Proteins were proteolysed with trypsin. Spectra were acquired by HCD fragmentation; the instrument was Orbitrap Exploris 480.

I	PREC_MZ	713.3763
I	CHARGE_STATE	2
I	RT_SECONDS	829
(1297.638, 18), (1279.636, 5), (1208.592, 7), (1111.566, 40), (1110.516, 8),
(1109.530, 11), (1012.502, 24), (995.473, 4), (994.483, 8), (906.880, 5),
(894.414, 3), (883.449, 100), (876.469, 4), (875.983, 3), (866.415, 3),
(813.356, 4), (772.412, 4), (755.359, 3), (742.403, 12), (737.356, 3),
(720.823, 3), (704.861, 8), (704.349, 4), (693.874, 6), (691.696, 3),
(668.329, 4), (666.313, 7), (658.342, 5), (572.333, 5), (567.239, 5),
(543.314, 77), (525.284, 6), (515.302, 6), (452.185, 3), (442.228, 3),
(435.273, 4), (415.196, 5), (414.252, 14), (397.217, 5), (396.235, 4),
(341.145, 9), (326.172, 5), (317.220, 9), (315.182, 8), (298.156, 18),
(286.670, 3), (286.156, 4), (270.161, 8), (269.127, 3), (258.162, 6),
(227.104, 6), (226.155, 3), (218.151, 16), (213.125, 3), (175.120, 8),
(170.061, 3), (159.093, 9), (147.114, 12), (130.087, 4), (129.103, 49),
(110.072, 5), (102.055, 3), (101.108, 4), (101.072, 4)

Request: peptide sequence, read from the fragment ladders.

The precursor sits at m/z 713.3763 with charge 2+, so the neutral mass is 1424.738 Da.

The y series is read from the C-terminus and starts from water plus a proton (19.018):
y1 147.114: +128.096 = K
y2 218.151: +71.037 = A
y3 317.220: +99.069 = V
y5 543.314: +226.094 = a mass that would fit E + P
y6 658.342: +115.028 = D
y8 883.449: +225.107 = a mass that would fit P + Q
y9 1012.502: +129.053 = E
y10 1111.566: +99.064 = V
y11 1297.638: +186.072 = W
Spacing between the final y ion and MH+: 128.11 = K

Beginning at a proton (1.007), read the b ions from the N-terminus:
b2 315.182: +314.175 = a mass that would fit K + W
b3 414.252: +99.070 = V
b ion 1109.530: +695.278 = residues left unassigned
b ion 1208.592: +99.062 = V
b ion 1279.636: +71.044 = A
MH+ less water exceeds the last b ion by 128.10, corresponding to K

So far the sequence reads KWVE[gap 225.107]D[gap 226.094]VAK, with masses in place of the unread parts.

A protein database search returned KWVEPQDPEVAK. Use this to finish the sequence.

PQ accounts for the 225.107 gap (calc. 225.111).
PE accounts for the 226.094 gap (calc. 226.095).
The peptide's calculated mass is 1424.730 Da.

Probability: 99%
Peak identities:
ion	m/z
immonium Q	101.072
a1	101.108
immonium E	102.055
y1-H2O	129.103
y1-NH3	130.087
y1	147.114
immonium W	159.093
y2	218.151
int EP	227.104
int WV-CO	258.162
int WV	286.156
b2-NH3	298.156
b2	315.182
y3	317.220
int VEP	326.172
int PQD	341.145
b3-H2O	396.235
b3-NH3	397.217
b3	414.252
int WVE	415.196
y8(2+)	442.228
b4-H2O	525.284
y5	543.314
int PQDPE	567.239
y6	658.342
int PQDPEV	666.313
precursor-NH3(2+)	704.861
b7-NH3	866.415
y8	883.449
y9-H2O	994.483
y9-NH3	995.473
y9	1012.502
b9	1109.530
y10	1111.566
b10	1208.592
b11	1279.636
y11	1297.638